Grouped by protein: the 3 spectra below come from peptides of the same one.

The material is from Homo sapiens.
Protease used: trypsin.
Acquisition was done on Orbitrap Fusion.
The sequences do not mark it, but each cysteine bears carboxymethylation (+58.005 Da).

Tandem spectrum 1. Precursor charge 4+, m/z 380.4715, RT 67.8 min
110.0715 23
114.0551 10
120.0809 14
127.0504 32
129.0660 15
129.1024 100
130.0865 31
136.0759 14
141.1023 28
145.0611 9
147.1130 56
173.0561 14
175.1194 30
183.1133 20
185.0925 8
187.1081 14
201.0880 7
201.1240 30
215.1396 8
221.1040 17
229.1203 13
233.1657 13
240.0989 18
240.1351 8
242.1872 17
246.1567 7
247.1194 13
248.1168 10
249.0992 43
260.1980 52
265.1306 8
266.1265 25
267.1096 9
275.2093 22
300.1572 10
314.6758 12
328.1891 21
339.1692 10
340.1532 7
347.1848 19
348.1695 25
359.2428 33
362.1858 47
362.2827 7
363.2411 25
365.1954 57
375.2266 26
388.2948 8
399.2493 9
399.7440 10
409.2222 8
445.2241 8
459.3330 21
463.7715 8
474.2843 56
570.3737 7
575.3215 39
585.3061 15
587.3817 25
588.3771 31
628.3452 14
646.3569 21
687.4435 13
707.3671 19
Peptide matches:
#1 QHVPLEQVEALKK (confident)
Fragment annotation:
110.0715 23 imm H
114.0551 10 none
120.0809 14 none
127.0504 32 none
129.0660 15 none
129.1024 100 y1-18
130.0865 31 y1-17
136.0759 14 none
141.1023 28 none
145.0611 9 none
147.1130 56 y1
173.0561 14 none
175.1194 30 none
183.1133 20 none
185.0925 8 none
187.1081 14 none
201.0880 7 none
201.1240 30 none
215.1396 8 none
221.1040 17 none
229.1203 13 none
233.1657 13 none
240.0989 18 none
240.1351 8 none
242.1872 17 none
246.1567 7 none
247.1194 13 none
248.1168 10 b2-18
249.0992 43 b2-17
260.1980 52 none
265.1306 8 none
266.1265 25 b2
267.1096 9 none
275.2093 22 y2
300.1572 10 VEA internal
314.6758 12 none
328.1891 21 none
339.1692 10 none
340.1532 7 none
347.1848 19 b3-18
348.1695 25 b3-17
359.2428 33 none
362.1858 47 none
362.2827 7 none
363.2411 25 none
365.1954 57 b3
375.2266 26 none
388.2948 8 y3
399.2493 9 y7-18^2
399.7440 10 y7-17^2
409.2222 8 none
445.2241 8 b4-17
459.3330 21 y4
463.7715 8 y8-18^2
474.2843 56 none
570.3737 7 none
575.3215 39 none
585.3061 15 none
587.3817 25 none
588.3771 31 y5
628.3452 14 none
646.3569 21 none
687.4435 13 y6
707.3671 19 none

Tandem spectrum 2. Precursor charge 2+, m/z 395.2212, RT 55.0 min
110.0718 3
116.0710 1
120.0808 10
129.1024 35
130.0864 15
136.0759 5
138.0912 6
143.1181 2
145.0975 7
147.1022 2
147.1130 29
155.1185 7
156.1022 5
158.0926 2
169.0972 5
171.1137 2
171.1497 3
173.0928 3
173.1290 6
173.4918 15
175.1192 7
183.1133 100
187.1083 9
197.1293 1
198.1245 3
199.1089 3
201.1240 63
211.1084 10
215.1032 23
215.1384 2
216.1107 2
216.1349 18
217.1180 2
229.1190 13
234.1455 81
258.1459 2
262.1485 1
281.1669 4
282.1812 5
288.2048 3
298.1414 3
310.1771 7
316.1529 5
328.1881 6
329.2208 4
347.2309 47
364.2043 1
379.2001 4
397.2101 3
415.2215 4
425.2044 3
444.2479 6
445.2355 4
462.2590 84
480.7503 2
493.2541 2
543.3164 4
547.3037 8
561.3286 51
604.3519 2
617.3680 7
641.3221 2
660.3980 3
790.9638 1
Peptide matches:
#1 EVVDLSK (confident)
Fragment annotation:
110.0718 3 none
116.0710 1 none
120.0808 10 none
129.1024 35 y1-18
130.0864 15 y1-17
136.0759 5 none
138.0912 6 none
143.1181 2 none
145.0975 7 none
147.1022 2 none
147.1130 29 y1
155.1185 7 none
156.1022 5 none
158.0926 2 none
169.0972 5 none
171.1137 2 none
171.1497 3 none
173.0928 3 none
173.1290 6 none
173.4918 15 none
175.1192 7 none
183.1133 100 none
187.1083 9 VD-28 internal
197.1293 1 none
198.1245 3 none
199.1089 3 none
201.1240 63 a2
211.1084 10 b2-18
215.1032 23 VD internal
215.1384 2 none
216.1107 2 none
216.1349 18 y2-18
217.1180 2 y2-17
229.1190 13 b2
234.1455 81 y2
258.1459 2 none
262.1485 1 none
281.1669 4 y5^2
282.1812 5 none
288.2048 3 none
298.1414 3 DLS-18 internal
310.1771 7 b3-18
316.1529 5 DLS internal
328.1881 6 b3
329.2208 4 y3-18
347.2309 47 y3
364.2043 1 none
379.2001 4 none
397.2101 3 none
415.2215 4 VDLS internal
425.2044 3 b4-18
444.2479 6 y4-18
445.2355 4 y4-17
462.2590 84 y4
480.7503 2 none
493.2541 2 none
543.3164 4 y5-18
547.3037 8 none
561.3286 51 y5
604.3519 2 none
617.3680 7 none
641.3221 2 none
660.3980 3 y6
790.9638 1 none

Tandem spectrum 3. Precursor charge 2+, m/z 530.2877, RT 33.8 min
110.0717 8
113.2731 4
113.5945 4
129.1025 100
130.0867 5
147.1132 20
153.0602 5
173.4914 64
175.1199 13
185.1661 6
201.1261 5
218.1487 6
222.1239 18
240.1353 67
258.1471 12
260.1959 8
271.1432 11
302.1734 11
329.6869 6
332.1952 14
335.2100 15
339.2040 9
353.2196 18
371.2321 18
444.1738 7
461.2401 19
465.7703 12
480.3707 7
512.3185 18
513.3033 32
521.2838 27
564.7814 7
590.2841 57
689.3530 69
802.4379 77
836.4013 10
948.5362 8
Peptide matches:
#1 EKLVEENAK (confident)
Fragment annotation:
110.0717 8 none
113.2731 4 none
113.5945 4 none
129.1025 100 y1-18
130.0867 5 y1-17
147.1132 20 y1
153.0602 5 none
173.4914 64 none
175.1199 13 none
185.1661 6 none
201.1261 5 y2-17
218.1487 6 y2
222.1239 18 none
240.1353 67 b2-18
258.1471 12 b2
260.1959 8 none
271.1432 11 none
302.1734 11 none
329.6869 6 none
332.1952 14 y3
335.2100 15 none
339.2040 9 none
353.2196 18 b3-18
371.2321 18 b3
444.1738 7 EENA internal
461.2401 19 y4
465.7703 12 y8^2
480.3707 7 none
512.3185 18 none
513.3033 32 none
521.2838 27 precursor-18^2
564.7814 7 none
590.2841 57 y5
689.3530 69 y6
802.4379 77 y7
836.4013 10 none
948.5362 8 none

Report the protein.
Uveal autoantigen with coiled-coil domains and ankyrin repeats (UACA, Q9BZF9).

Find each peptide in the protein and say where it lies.
EKLVEENAK (1087-1095), QHVPLEQVEALKK (1110-1122), EVVDLSK (1222-1228).

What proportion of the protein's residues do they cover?
29 of 1416 residues, which is 2%.